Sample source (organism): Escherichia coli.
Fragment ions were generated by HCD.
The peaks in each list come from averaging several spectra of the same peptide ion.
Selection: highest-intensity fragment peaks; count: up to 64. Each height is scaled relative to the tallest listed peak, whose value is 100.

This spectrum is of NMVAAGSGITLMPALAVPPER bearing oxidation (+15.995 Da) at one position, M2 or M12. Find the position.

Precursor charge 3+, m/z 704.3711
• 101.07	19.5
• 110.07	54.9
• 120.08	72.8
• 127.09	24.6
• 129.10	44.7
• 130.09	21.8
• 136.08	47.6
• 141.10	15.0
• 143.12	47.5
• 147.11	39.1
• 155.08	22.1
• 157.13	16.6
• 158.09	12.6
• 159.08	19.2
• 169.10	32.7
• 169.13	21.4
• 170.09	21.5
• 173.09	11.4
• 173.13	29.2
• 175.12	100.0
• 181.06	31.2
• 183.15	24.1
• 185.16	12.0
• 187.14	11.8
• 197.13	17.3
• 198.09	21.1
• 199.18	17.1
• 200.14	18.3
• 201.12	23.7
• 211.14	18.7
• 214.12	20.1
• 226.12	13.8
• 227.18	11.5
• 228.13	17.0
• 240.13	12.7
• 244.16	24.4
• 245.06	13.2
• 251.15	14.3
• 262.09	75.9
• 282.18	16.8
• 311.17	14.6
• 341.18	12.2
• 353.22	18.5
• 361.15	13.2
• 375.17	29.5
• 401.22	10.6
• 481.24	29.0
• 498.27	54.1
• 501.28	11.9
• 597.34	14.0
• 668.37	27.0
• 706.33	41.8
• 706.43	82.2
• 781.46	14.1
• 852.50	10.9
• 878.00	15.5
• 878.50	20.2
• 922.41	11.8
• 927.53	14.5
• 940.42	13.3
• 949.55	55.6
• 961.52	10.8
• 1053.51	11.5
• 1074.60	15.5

A fit to b2 at 262.09 and b3 at 361.15 is obtained with M2 and not with M12. The modification is assigned to M2: NM[+15.9949]VAAGSGITLMPALAVPPER.

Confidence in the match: high, 99%
Annotation: 158.09 = y1-NH3, 175.12 = y1, 198.09 = b2-CH4SO, 245.06 = b2-NH3, 262.09 = b2, 282.18 = PAL internal, 353.22 = PALA internal, 361.15 = b3, 401.22 = y3, 481.24 = y4-NH3, 498.27 = y4, 597.34 = y5, 668.37 = y6, 781.46 = y7, 852.50 = y8, 949.55 = y9